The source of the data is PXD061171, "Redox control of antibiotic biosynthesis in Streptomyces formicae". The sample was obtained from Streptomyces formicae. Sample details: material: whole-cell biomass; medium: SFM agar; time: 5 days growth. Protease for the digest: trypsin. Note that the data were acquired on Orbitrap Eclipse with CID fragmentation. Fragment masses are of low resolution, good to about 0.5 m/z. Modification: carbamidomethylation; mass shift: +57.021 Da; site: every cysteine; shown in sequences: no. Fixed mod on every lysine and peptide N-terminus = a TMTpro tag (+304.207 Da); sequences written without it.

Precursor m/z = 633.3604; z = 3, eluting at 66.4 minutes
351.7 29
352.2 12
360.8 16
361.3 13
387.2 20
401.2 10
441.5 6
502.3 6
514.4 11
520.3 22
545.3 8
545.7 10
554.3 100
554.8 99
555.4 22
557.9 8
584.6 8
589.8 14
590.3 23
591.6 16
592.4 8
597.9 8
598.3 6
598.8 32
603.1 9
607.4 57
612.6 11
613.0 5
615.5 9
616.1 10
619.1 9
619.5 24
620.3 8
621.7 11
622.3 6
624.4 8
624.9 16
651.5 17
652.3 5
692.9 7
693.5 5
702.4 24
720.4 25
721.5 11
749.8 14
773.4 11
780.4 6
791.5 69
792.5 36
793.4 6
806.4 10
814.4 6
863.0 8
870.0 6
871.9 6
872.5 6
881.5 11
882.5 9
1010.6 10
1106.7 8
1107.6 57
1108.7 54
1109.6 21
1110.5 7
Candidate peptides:
  GTGVTAPETEHLLLR (0.99)
Explained intensity: 44%; Cleavages seen: 11 of 14; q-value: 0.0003; Measured neutral mass: 1897.059 Da; Stretches of unproven order: G1-G3, L14-R15
Ions assigned: 554.3 [y9^2+] | 791.5 [b6] | 1107.6 [y9] | 792.5 [b6 isotope] | 720.4 [b5] | 702.4 [b5-H2O] | 619.5 [b4] | 590.3 [y10^2+] | 520.3 [b3] | 651.5 [y5] | 881.5 [y7] | 514.4 [y4] | 721.5 [b5 isotope] | 806.4 [b13^2+] | 1010.6 [y8] | 401.2 [y3] | 615.5 [b10-H2O^2+] | 620.3 [b4 isotope] | 624.4 [b10^2+] | 692.9 [b11^2+] | 441.5 [y7^2+] | 502.3 [b3-H2O] | 780.4 [y6]